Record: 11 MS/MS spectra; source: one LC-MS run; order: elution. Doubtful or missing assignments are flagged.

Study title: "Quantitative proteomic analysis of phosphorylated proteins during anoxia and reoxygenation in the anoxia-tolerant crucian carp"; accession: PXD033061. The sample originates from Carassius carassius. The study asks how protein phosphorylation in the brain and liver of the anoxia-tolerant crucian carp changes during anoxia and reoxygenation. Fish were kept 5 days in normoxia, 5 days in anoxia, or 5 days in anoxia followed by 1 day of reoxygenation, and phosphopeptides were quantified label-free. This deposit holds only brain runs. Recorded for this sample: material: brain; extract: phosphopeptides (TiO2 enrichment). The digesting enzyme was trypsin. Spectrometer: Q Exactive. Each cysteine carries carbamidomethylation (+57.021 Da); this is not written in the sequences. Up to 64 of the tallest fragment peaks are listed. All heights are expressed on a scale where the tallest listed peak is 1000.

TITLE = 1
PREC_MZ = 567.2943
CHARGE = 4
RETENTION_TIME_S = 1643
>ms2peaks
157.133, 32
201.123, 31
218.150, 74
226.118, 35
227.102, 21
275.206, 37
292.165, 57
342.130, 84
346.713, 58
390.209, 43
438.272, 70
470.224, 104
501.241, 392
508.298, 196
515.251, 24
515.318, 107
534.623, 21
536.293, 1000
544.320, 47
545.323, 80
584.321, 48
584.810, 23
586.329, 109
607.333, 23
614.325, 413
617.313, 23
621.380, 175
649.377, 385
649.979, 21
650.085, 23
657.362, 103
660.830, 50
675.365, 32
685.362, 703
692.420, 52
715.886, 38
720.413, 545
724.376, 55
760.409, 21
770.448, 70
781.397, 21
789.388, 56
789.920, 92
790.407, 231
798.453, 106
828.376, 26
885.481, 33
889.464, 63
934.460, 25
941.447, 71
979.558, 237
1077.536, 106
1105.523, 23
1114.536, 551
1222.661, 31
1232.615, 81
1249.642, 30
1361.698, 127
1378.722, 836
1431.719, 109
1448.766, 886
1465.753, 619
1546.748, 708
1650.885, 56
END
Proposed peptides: {"LREHIAPEDKPAQVS(+79.97)PTVAK": "strong, 90%"}
PTMs: phosphorylation on S15
Share of listed intensity explained: 46%
Backbone bonds with an ion: 8 of 19
From protein: Spartin (LOC113058654, A0A6P6LDA8)
Measured neutral mass: 2265.148 Da
Residues whose order the peaks leave open: L1-E3, P7-E8, D9-K10, P11-S15, P16-V18, A19-K20
Matched peaks: 201.12 y2-NH3+ | 218.15 y2+ | 227.10 PE internal | 342.13 PED internal | 470.22 PEDK internal | 508.30 a4+ | 515.32 y5+ | 536.29 b4+ | 621.38 a5+ | 649.38 b5+ | 660.83 y12++ | 692.42 a6+ | 720.41 b6+ | 760.41 y15-H3PO4++ | 885.48 y17-H3PO4++ | 934.46 y17++ | 979.56 y10-H3PO4+ | 1077.54 y10+ | 1448.77 y14-H3PO4+ | 1546.75 y14+
Probably co-isolated: DRTQLAISPNNHEVHIYKK (4+), giving 275.21 y2+ | 438.27 y3+ | 501.24 b4+ | 614.33 b5+ | 685.36 b6+ | 1378.72 y11+ | 1465.75 y12+

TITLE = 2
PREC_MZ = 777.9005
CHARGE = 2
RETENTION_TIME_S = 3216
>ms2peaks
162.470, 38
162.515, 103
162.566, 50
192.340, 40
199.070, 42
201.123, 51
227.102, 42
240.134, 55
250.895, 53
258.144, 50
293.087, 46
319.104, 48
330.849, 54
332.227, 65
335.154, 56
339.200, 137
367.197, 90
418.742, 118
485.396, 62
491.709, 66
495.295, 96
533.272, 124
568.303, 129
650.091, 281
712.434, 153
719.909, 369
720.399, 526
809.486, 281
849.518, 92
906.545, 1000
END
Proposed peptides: {"(-17.03)-QGVVTT(+79.97)PPPPSVGKK": "moderate, 80%", "(-17.03)-QGVVT(+79.97)TPPPPSVGKK": "very weak, 10%"}
Measured neutral mass: 1553.786 Da
Matched peaks for the leading candidate: 201.12 VT internal | 240.13 a3+ | 332.23 y3+ | 339.20 a4+ | 367.20 b4+ | 495.30 y10-H3PO4++ | 712.43 y7+ | 809.49 y8+ | 906.55 y9+

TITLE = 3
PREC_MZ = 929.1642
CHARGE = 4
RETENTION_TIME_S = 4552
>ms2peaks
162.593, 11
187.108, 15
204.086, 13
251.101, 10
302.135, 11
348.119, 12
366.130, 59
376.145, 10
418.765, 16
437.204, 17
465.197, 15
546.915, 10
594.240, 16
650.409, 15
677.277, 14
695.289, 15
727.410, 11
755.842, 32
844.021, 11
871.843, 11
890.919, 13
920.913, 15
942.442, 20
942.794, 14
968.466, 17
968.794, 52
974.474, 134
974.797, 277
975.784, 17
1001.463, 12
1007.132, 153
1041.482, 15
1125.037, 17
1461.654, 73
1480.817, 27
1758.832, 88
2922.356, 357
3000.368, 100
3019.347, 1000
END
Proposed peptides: {"YSDVETPPSATGYSYAEDSDSGVRS(+79.97)PLKHSFQR": "weak, 40%", "YSDVETPPSATGYSYAEDSDSGVRSPLKHS(+79.97)FQR": "very weak, 20%", "YSDVETPPSATGYSYAEDSDS(+79.97)GVRSPLKHSFQR": "very weak, 15%", "YSDVETPPSATGYSYAEDS(+79.97)DSGVRSPLKHSFQR": "very weak, 5%"}
Measured neutral mass: 3712.628 Da
Matched peaks for the leading candidate: 251.10 b2+ | 302.14 SDV internal | 348.12 b3-H2O+ | 366.13 b3+ | 437.20 a4+ | 465.20 b4+ | 594.24 b5+ | 677.28 b6-H2O+ | 695.29 b6+ | 890.92 y15++ | 1007.13 y27+++ | 1461.65 y26++ | 1480.82 y13-H3PO4+ | 3019.35 y27+

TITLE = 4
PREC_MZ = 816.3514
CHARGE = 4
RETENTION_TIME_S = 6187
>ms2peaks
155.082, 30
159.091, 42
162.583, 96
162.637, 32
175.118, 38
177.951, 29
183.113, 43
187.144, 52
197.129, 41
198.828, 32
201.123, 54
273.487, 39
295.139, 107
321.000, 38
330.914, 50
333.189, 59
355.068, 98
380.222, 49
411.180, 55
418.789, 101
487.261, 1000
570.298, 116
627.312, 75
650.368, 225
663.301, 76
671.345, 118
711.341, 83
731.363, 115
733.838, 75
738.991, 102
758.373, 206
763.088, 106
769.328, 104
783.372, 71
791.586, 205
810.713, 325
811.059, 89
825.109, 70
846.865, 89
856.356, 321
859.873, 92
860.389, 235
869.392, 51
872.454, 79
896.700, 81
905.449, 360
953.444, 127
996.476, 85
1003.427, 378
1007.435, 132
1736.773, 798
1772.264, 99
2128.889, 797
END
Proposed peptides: {"VTINDAAHMPHDYSTT(+79.97)PGGTLFSTT(+79.97)PGGTR": "weak, 40%", "VTINDAAHMPHDYS(+79.97)TTPGGTLFSTT(+79.97)PGGTR": "very weak, 20%", "VTINDAAHMPHDYST(+79.97)TPGGTLFSTT(+79.97)PGGTR": "very weak, 20%"}
Measured neutral mass: 3261.376 Da
Matched peaks for the leading candidate: 155.08 PG internal | 175.12 y1+ | 183.11 b2-H2O+ | 201.12 b2+ | 333.19 y3+ | 411.18 AAHM internal | 487.26 y5+ | 570.30 y6-H3PO4+ | 671.35 y7-H3PO4+ | 758.37 y8-H3PO4+ | 769.33 y7+ | 791.59 y29++++ | 846.87 y16-H2O++ | 856.36 y8+ | 905.45 y9-H3PO4+ | 953.44 b9+ | 1003.43 y9+ | 1736.77 b16-H3PO4+ | 2128.89 b20-H2O+

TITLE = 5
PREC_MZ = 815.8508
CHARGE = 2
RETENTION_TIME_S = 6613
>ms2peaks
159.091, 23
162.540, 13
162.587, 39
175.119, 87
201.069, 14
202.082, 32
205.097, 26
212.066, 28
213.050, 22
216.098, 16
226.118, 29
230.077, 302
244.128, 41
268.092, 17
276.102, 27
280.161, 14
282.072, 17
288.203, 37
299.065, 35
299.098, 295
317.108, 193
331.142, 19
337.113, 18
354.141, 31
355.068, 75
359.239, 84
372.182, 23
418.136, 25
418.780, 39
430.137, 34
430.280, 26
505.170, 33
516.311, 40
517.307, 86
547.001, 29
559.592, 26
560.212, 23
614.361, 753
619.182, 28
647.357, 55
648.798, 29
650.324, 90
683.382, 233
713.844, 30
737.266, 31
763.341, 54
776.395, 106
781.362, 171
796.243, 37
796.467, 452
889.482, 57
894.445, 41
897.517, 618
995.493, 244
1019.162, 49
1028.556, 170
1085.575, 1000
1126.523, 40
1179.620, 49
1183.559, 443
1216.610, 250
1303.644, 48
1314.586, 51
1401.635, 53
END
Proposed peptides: {"NDSMGMTLS(+79.97)PSAALR": "very strong, 99%"}
PTMs: phosphorylation on S9
Share of listed intensity explained: 84%
Backbone bonds with an ion: 13 of 14
From protein: Mitochondrial fission factor (LOC113058631, A0A6P6LG34)
Measured neutral mass: 1629.687 Da
Residues whose order the peaks leave open: N1-D2
Matched peaks: 175.12 y1+ | 202.08 a2+ | 212.07 b2-H2O+ | 213.05 b2-NH3+ | 230.08 b2+ | 276.10 SMG internal | 288.20 y2+ | 299.10 b3-H2O+ | 317.11 b3+ | 359.24 y3+ | 430.14 b4-H2O+ | 430.28 y4+ | 505.17 b5+ | 517.31 y5+ | 614.36 y6+ | 619.18 b6-NH3+ | 648.80 y12-H2O++ | 683.38 y7-H3PO4+ | 737.27 b7+ | 763.34 y7-H2O+ | 781.36 y7+ | 796.47 y8-H3PO4+ | 894.45 y8+ | 897.52 y9-H3PO4+ | 995.49 y9+ | 1028.56 y10-H3PO4+ | 1085.58 y11-H3PO4+ | 1126.52 y10+ | 1183.56 y11+ | 1216.61 y12-H3PO4+ | 1303.64 y13-H3PO4+ | 1314.59 y12+ | 1401.64 y13+

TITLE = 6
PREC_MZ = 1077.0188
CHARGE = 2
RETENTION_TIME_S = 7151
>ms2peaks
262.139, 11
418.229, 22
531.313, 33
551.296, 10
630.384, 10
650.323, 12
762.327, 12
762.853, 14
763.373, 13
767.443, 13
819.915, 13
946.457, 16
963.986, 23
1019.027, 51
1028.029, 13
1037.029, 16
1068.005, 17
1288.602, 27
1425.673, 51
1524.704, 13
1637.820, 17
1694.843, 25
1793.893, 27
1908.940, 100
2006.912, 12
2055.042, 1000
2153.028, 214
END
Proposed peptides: {"(-17.03)-QRTLS(+79.97)TSGESLYHVLGVDK": "very weak, 35%", "(-17.03)-QRTLSTSGES(+79.97)LYHVLGVDK": "very weak, 15%", "(-17.03)-QRT(+79.97)LSTSGESLYHVLGVDK": "very weak, 15%", "(-17.03)-QRTLSTS(+79.97)GESLYHVLGVDK": "very weak, 15%"}
Measured neutral mass: 2152.023 Da
Matched peaks for the leading candidate: 262.14 y2+ | 418.23 y4+ | 531.31 y5+ | 551.30 b5-H3PO4+ | 630.38 y6+ | 650.32 y12-NH3++ | 762.33 b13++ | 767.44 y7+ | 946.46 b17++ | 1028.03 prec-H3PO4++ | 1068.01 prec-H2O++ | 1288.60 b12-H3PO4+ | 1425.67 b13-H3PO4+ | 1637.82 b15-H3PO4+ | 1694.84 b16-H3PO4+ | 1793.89 b17-H3PO4+ | 1908.94 b18-H3PO4+ | 2006.91 b18+ | 2153.03 prec+

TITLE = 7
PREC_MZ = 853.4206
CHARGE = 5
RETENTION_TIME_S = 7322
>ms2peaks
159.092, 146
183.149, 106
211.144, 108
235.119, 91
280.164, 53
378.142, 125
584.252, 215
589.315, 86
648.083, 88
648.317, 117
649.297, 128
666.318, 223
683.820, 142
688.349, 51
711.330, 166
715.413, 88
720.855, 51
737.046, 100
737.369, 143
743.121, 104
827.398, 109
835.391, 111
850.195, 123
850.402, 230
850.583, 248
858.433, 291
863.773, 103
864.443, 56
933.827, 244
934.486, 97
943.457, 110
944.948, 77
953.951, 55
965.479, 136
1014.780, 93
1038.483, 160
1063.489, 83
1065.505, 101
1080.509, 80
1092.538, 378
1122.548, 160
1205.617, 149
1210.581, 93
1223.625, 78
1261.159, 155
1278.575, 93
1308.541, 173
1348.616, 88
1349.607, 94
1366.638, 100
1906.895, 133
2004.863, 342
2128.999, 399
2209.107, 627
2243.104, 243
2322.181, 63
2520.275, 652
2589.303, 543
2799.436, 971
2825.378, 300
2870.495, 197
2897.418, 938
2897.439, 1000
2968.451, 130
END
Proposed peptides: {"QHGTELWLDSQAPLS(+79.97)PTLPLDKHQDFFTQHTQTPLR": "strong, 85%"}
PTMs: phosphorylation on S15
Share of listed intensity explained: 50%
Backbone bonds with an ion: 10 of 35
From protein: ADP-ribosylation factor GTPase-activating protein 3 (arfgap3, A0A6P6K177)
Measured neutral mass: 4262.067 Da
Residues whose order the peaks leave open: Q1-L6, W7-L8, S10-Q11, P13-S15, P16-T17, P19-D25, F26-H30, T31-R36
Matched peaks: 159.09 imm. W | 183.15 PL-CO internal | 211.14 PL internal | 378.14 PLS(+79.97) internal | 648.32 b11++ | 649.30 b6-NH3+ | 666.32 b6+ | 683.82 b12++ | 688.35 y11++ | 715.41 y6+ | 737.05 y18+++ | 737.37 y12-NH3++ | 965.48 b8+ | 1063.49 b9-NH3+ | 1080.51 b9+ | 1205.62 b22-H3PO4++ | 1278.58 b11-NH3+ | 1348.62 b12-H2O+ | 1349.61 b12-NH3+ | 1366.64 b12+ | 2209.11 y18+ | 2322.18 y19+ | 2520.28 y21+ | 2589.30 y22-H3PO4+ | 2799.44 y24-H3PO4+ | 2870.50 y25-H3PO4+ | 2897.44 y24+ | 2968.45 y25+

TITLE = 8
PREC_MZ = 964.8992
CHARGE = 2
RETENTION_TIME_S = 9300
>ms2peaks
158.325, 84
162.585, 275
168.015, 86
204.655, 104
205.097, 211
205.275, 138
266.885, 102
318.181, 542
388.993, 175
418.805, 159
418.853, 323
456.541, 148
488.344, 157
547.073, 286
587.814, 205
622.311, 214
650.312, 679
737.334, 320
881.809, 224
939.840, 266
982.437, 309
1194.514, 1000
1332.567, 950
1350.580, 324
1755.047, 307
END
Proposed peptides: {"GFLYSS(+79.97)PDSSADWFGGR": "moderate, 75%", "GFLYS(+79.97)SPDSSADWFGGR": "very weak, 10%"}
Measured neutral mass: 1927.784 Da
Matched peaks for the leading candidate: 205.10 b2+ | 318.18 b3+ | 622.31 y5+ | 737.33 y6+ | 982.44 y9+ | 1194.51 y11+ | 1350.58 y13-H3PO4+

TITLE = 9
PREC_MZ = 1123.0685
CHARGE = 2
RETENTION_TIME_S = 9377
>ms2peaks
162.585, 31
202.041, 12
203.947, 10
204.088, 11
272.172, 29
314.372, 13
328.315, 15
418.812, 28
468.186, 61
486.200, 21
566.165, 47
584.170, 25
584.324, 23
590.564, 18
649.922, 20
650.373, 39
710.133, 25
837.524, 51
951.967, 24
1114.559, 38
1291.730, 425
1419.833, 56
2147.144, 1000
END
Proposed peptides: {"(-17.03)-QGS(+79.97)FTIEKPSGNVPIELIPR": "moderate, 70%", "(-17.03)-QGSFT(+79.97)IEKPSGNVPIELIPR": "very weak, 20%"}
Measured neutral mass: 2244.122 Da
Matched peaks for the leading candidate: 272.17 y2+ | 486.20 b5-H3PO4+ | 566.17 b5-H2O+ | 584.17 b5+ | 837.52 y7+ | 1114.56 prec-NH3++ | 1291.73 y12+ | 1419.83 y13+

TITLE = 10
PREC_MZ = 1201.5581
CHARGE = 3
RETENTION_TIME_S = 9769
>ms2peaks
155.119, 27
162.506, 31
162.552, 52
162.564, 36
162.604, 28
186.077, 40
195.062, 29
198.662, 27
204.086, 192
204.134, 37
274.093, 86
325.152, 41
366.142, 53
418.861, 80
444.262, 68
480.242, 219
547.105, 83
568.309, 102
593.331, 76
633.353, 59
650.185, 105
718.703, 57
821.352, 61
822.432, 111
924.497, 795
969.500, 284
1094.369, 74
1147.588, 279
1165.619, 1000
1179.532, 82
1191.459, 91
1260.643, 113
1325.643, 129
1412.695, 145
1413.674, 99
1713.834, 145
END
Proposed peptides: {"KAPFPGPTGAPGS(+79.97)PGTTQCGPFSCPVFTQLFEGK": "strong, 85%"}
PTMs: phosphorylation on S13
Share of listed intensity explained: 68%
Backbone bonds with an ion: 12 of 33
From protein: Caskin-2 (LOC113047338, A0A6P6JXC1)
Measured neutral mass: 3601.652 Da
Residues whose order the peaks leave open: K1-F4, P5-A10, P11-S13, P14-C19, G20-F22, P25-V26, T28-Q29, F31-E32, G33-K34
Matched peaks: 204.13 y2+ | 444.26 b4+ | 480.24 y4+ | 593.33 y5+ | 822.43 y7+ | 924.50 b10+ | 969.50 y8+ | 1147.59 b13-H3PO4+ | 1165.62 y10+ | 1179.53 y21++ | 1325.64 y11+ | 1412.70 y12+ | 1713.83 y15+

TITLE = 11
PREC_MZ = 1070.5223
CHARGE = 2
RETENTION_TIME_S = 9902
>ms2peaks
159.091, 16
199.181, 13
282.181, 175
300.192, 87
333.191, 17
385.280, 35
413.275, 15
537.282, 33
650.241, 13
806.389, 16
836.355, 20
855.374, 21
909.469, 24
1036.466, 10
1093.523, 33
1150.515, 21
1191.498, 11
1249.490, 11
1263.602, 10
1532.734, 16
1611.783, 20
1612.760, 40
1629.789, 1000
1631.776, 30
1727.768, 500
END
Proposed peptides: {"VSIIPPTALNSIDS(+79.97)DGFWK": "moderate, 80%", "VSIIPPTALNS(+79.97)IDSDGFWK": "very weak, 20%"}
Measured neutral mass: 2139.030 Da
Matched peaks for the leading candidate: 159.09 imm. W | 282.18 b3-H2O+ | 300.19 b3+ | 333.19 y2+ | 385.28 a4+ | 413.28 b4+ | 537.28 y4+ | 836.36 y7-H3PO4+ | 855.37 y15-H2O++ | 1036.47 y9-H3PO4+ | 1150.52 y10-H3PO4+ | 1263.60 y11-H3PO4+ | 1532.73 y14-H3PO4+ | 1629.79 y15-H3PO4+ | 1727.77 y15+